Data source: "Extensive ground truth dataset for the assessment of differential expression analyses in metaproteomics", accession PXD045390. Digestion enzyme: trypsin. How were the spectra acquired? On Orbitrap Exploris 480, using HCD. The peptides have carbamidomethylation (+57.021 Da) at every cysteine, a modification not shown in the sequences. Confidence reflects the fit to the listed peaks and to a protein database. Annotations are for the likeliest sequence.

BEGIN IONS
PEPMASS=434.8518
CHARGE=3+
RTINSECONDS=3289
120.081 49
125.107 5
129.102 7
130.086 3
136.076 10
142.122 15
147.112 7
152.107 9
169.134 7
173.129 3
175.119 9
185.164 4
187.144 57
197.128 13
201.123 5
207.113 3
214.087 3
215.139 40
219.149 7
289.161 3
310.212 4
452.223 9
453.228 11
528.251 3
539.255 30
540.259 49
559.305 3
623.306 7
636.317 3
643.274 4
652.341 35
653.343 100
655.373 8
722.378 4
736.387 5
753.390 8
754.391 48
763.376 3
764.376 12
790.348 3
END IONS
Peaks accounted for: [(120.081, "F immonium"), (136.076, "Y immonium"), (175.119, "y1"), (643.274, "y5"), (528.251, "y4"), (790.348, "y6"), (207.113, "a2")]
What it could be:
1) FSDYFDHSER (90%)
Mods: none
Monoisotopic mass: 1301.5313 Da
Mass error: +1.8 ppm
Bond coverage: 4 of 9
Measured neutral mass: 1301.534 Da
Residues the ladder does not order: F1-Y4, H7-E9